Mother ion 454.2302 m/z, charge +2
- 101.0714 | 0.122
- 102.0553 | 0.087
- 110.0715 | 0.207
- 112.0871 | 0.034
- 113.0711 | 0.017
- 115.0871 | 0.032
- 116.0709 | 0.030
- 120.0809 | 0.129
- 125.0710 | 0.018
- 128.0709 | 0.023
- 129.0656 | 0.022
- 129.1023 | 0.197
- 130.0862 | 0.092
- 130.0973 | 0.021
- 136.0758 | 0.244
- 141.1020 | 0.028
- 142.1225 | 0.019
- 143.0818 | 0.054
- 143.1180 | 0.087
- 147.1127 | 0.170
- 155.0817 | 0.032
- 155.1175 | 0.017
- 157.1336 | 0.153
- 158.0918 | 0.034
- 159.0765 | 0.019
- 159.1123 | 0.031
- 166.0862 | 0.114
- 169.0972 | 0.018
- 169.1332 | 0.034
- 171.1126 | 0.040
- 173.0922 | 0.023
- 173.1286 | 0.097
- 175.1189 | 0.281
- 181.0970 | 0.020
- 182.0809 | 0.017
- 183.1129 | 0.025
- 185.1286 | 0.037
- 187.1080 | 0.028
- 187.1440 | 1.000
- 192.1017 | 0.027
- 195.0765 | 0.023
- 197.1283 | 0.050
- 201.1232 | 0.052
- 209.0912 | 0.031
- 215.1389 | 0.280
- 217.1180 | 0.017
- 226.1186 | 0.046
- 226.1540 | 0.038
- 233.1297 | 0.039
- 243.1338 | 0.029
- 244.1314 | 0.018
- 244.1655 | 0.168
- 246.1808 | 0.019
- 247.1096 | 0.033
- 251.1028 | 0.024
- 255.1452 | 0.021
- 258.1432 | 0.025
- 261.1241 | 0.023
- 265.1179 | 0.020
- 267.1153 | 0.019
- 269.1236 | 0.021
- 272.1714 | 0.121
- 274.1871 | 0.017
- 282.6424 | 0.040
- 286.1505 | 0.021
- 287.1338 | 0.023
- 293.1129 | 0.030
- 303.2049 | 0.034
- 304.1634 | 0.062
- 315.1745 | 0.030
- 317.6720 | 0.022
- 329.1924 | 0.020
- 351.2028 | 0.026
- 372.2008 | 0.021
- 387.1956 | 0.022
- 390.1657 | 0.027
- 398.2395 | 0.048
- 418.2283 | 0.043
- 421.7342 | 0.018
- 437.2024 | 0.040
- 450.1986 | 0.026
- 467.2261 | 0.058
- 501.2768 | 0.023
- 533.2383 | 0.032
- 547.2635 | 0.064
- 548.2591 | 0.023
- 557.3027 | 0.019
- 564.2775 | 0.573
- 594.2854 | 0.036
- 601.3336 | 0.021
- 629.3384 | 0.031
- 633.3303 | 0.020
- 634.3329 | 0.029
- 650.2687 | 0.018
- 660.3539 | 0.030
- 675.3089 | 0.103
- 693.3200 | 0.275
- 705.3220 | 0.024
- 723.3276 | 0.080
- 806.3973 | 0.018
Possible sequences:
* TLELM[Oxidation]ER | near certain, 99%
Chemical formula: C37H66N10O14S
Share of listed intensity explained: 45%
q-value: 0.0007
From protein: Uncharacterized protein CG7065 (CG7065, Q7YZA2)
Protein positions: 377-383
Species: Drosophila melanogaster
Neutral mass: 906.446 Da
Order not fixed by the main ion series: L4-M5
Annotation:
a2	187.1440
y4	564.2775
y1	175.1189
b2	215.1389
y5	693.3200
y5-H2O	675.3089
immonium E	102.0553
y4-NH3	547.2635
y2	304.1634
b2-H2O	197.1283
y4^2	282.6424
int(LM[Oxidation]-CO)	233.1297
immonium R-NH3	112.0871
y1-NH3	158.0918
int(LE)	243.1338
int(ELM[Oxidation])	390.1657
y2-NH3	287.1338
int(LM[Oxidation])	261.1241
y3-CH4SO	387.1956
y2-H2O	286.1505
y6	806.3973

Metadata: This sample is of Drosophila melanogaster origin. The peptides come from proteins digested with trypsin. Fragmentation: HCD; instrument: Q Exactive.